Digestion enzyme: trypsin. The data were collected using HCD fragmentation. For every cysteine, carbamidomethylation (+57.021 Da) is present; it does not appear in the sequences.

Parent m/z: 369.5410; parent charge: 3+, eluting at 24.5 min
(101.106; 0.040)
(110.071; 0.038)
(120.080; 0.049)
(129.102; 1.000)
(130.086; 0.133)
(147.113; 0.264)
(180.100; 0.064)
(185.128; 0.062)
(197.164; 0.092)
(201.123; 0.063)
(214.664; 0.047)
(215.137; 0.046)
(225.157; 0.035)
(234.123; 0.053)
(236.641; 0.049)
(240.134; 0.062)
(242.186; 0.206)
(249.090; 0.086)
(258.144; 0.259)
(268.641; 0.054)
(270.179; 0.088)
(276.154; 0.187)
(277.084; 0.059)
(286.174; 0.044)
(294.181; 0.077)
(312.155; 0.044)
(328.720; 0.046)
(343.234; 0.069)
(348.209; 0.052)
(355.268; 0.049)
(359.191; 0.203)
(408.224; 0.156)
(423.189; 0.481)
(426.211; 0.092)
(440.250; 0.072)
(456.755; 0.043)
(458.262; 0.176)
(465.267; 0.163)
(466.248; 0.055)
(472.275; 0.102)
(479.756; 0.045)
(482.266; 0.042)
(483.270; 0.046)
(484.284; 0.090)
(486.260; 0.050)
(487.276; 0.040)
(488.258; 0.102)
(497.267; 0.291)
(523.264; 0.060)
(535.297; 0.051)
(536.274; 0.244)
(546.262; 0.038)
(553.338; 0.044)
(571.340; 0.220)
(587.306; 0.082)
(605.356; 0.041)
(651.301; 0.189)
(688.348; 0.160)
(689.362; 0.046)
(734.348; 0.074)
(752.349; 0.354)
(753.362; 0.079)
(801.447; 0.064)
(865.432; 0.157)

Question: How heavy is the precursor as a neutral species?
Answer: 1105.601 Da = 3 × (m/z − 1.00728).

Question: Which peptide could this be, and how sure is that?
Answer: IKITDLM(+15.99)EK (0.99)

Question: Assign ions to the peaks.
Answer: {"y1-H2O": 129.102, "y3": 423.189, "y6": 752.349, "y8++": 497.267, "y1": 147.113, "y2-H2O": 258.144, "y4": 536.274, "b5": 571.340, "b2": 242.186, "y3-CH4SO": 359.191, "y5": 651.301, "y2": 276.154, "int. KITD": 458.262, "y8-CH4SO++": 465.267, "y6-CH4SO": 688.348, "y7": 865.432, "y1-NH3": 130.086, "y4-CH4SO": 472.275, "y8-H2O++": 488.258, "int. M(+15.99)E-CO": 249.090, "y5-CH4SO": 587.306, "int. KIT": 343.234, "int. M(+15.99)E": 277.084, "y4++": 268.641, "parent-CH4SO+++": 348.209, "b3": 355.268, "y4-CH4SO++": 236.641, "int. IT": 215.137, "b5++": 286.174, "b5-H2O": 553.338, "imm K": 101.106, "b2-NH3": 225.157}

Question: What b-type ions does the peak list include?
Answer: b2, b3 and b5.

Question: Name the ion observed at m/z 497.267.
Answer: The peak at m/z 497.267 comes from y8++, that is, the last 8 residues (KITDLMEK), charge 2+.